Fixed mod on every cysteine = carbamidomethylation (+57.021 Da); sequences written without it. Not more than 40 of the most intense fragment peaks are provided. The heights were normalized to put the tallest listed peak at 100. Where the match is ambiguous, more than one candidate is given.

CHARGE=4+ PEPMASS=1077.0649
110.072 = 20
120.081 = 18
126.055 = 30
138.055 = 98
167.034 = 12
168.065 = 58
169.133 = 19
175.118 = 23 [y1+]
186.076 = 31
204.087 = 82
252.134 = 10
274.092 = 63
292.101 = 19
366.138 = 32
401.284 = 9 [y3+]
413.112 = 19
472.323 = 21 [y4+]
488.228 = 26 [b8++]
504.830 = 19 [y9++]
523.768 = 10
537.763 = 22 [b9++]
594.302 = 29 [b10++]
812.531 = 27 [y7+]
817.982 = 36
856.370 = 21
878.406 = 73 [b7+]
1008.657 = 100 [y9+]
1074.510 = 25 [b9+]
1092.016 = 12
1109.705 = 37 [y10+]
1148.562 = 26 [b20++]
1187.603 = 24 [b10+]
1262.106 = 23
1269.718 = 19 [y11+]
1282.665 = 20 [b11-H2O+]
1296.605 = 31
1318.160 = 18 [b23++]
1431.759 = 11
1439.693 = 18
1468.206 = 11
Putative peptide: TRYEDVNPVLLSGPEAPWRDPELLEGTCTPVQLVALIR via the M+1 peak (fairly high, 90%)
Mods: only the fixed ones
Formula: C192H307N51O59S
Theoretical neutral mass: 4303.2311 Da
Share of listed intensity explained: 43%
Cleavages seen: 13 of 37

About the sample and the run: The sample was obtained from Homo sapiens. Recorded for this sample: material: cerebrospinal fluid; method: label-free nanoLC-MS/MS, Q Exactive DDA Top12. These are HCD spectra.